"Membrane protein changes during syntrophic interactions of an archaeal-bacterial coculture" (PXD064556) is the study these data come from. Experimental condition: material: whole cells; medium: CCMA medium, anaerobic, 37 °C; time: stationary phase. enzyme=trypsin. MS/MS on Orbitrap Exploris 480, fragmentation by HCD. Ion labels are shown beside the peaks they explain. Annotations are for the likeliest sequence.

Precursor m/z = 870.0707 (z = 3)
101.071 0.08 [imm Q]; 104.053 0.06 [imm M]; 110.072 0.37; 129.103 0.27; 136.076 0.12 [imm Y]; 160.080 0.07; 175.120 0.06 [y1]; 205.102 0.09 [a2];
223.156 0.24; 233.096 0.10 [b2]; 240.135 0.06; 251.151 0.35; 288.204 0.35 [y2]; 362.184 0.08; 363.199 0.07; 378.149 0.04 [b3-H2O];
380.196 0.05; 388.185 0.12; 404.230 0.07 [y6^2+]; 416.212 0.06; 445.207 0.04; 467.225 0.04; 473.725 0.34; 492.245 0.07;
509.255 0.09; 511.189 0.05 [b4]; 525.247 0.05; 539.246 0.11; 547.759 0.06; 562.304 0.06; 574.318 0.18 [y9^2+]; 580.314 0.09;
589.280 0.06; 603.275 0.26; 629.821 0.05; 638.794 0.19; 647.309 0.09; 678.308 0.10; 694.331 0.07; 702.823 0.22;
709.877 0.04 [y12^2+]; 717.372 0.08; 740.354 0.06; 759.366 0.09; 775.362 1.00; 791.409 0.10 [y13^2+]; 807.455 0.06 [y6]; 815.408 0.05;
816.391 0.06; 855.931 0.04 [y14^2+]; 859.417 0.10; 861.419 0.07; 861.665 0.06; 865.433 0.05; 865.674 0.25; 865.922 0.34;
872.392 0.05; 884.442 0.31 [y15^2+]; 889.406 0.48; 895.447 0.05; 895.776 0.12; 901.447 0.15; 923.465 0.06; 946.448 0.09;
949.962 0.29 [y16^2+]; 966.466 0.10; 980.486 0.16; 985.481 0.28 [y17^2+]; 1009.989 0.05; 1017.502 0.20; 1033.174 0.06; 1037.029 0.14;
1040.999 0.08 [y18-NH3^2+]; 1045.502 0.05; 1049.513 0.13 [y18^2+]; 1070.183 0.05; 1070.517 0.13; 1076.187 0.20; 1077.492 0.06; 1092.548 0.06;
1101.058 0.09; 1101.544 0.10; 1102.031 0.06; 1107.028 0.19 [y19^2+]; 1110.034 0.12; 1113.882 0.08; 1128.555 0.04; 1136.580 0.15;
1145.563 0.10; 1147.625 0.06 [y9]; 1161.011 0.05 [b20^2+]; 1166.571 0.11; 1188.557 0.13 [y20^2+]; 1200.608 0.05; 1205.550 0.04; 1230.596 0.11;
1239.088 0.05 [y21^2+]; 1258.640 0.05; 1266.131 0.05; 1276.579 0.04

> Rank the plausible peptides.
  MTYDQAMGEYGVDKPDTRFDLR (99%)
Probable co-eluting peptide: HLESLHNDMQAQLNKMQAELQKNPGEETSR, 4+, precursor 869.93. Ions: b2 251.151, y3 363.199, b3 380.196, b4 467.225, y4 492.245, b5 580.314, y6 678.308, b6 717.372, y7 775.362, y8 889.406, b8 946.448, y9 1017.502, b9 1077.492, y10 1145.563, b10 1205.550, y11 1258.640, b11 1276.579